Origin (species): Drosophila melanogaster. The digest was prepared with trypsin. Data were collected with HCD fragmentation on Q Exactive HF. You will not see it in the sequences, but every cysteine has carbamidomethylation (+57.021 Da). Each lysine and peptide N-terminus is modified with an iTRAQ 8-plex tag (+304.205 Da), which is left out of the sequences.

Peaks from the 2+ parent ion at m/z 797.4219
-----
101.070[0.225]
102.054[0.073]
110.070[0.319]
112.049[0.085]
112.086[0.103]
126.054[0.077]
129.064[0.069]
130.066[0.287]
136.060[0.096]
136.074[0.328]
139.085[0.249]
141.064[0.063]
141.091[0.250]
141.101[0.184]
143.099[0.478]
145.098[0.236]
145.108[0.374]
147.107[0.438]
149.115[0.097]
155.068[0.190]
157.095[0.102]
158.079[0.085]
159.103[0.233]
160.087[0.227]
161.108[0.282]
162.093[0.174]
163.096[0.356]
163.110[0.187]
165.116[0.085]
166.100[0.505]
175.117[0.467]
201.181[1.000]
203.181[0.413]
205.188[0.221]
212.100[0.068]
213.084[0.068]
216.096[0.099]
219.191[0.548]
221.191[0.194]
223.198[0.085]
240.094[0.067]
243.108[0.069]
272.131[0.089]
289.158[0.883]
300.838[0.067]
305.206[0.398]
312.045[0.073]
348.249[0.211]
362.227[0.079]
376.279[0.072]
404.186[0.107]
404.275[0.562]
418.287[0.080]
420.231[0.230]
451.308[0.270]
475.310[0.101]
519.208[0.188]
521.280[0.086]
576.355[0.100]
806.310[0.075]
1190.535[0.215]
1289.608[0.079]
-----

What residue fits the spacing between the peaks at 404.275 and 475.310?
The residue matching the gap of 71.035 is alanine (A), residue mass 71.037.

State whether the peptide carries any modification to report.
None to report.

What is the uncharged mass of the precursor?
Result 1592.829 Da; calc: (m/z − 1.00728) × 2.

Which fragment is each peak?
immonium R-17: 112.09
y1: 175.12
y2-17: 272.13
y2: 289.16
tag ion: 305.21
a1: 376.28
y3: 404.19
b1: 404.28
b2: 475.31
y4: 519.21
b3: 576.36
y7: 806.31
y11: 1190.54

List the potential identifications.
VATVIATDDDNR
P(correct): 99%

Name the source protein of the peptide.
Sodium/potassium-transporting ATPase subunit alpha (Atpalpha, P13607), residues 17 to 28; number of other genes with the same peptide: 1.